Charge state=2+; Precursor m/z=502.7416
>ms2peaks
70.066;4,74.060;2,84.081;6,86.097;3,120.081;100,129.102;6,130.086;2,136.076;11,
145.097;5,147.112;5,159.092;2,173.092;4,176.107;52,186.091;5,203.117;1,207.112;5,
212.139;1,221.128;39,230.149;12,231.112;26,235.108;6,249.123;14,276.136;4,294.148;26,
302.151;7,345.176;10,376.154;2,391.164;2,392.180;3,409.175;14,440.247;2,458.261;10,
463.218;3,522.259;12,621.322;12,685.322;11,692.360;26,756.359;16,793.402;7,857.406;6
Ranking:
#1 FTAYLDM(ox)K, 99%
Calculated mass: 1003.4685 Da; Order taken from the database: none
What each peak is: immonium T (74.06); immonium K-NH3 (84.08); immonium L/I (86.10); immonium F (120.08); y_1-H2O (129.10); y_1-NH3 (130.09); immonium Y (136.08); internal-TA-CO (145.10); y_1 (147.11); internal-TA (173.09); internal-AY-CO (207.11); a_2 (221.13); y_2-CH4SO (230.15); b_2-H2O (231.11); internal-AY (235.11); b_2 (249.12); y_2-H2O (276.14); y_2 (294.15); b_3-H2O (302.15); y_3-CH4SO (345.18); internal-LDM(ox) (376.15); y_3-H2O (391.16); internal-YLD (392.18); y_3 (409.18); y_4-CH4SO (458.26); internal-AYLD (463.22); y_4 (522.26); y_5-CH4SO (621.32); y_5 (685.32); y_6-CH4SO (692.36); y_6 (756.36); y_7-CH4SO (793.40); y_7 (857.41)

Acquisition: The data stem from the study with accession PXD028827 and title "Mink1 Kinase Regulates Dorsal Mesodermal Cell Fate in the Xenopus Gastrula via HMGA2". The specimen is from Xenopus tropicalis. Instrument of acquisition: LTQ Orbitrap Elite.